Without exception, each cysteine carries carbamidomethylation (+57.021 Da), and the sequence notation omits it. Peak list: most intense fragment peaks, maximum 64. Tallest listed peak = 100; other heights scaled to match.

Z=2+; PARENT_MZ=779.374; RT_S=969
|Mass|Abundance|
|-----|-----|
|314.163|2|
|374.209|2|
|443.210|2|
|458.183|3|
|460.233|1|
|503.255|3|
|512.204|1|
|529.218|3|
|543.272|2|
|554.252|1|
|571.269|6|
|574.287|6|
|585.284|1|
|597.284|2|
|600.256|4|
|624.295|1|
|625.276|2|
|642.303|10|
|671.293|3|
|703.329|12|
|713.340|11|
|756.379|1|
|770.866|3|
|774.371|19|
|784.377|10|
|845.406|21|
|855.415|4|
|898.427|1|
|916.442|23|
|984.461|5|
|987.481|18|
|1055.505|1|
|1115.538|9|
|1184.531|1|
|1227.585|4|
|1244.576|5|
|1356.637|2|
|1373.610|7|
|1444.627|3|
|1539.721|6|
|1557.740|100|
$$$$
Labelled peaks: 314.163 -> b3 | 374.209 -> y3 | 443.210 -> b4 | 458.183 -> internal-AEEQ | 503.255 -> y4 | 543.272 -> a5 | 571.269 -> b5 | 574.287 -> y5 | 624.295 -> b6-18 | 625.276 -> b6-17 | 642.303 -> b6 | 703.329 -> y6 | 713.340 -> b7 | 756.379 -> a8 | 770.866 -> prec-17^2 | 774.371 -> y7 | 784.377 -> b8 | 845.406 -> y8 | 855.415 -> b9 | 898.427 -> y9-18 | 916.442 -> y9 | 984.461 -> b10 | 987.481 -> y10 | 1055.505 -> b11 | 1115.538 -> y11 | 1184.531 -> b12 | 1244.576 -> y12 | 1373.610 -> y13 | 1557.740 -> prec
Proposed peptide: IAEEQAAAAEAEAQR, probability 99%
Mods: none | Backbone bonds with an ion: 11 of 14 | Protein's organism: Periconia digitata | Order not fixed by the main ion series: I1-A2, A13-R15

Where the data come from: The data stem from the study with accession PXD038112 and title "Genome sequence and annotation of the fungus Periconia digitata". Source species: Periconia digitata. Recorded for this sample: strain: Y3 (CNCM I-4278); material: mycelium. Enzymatic digestion was performed using trypsin. Tandem mass spectra were obtained on timsTOF Pro.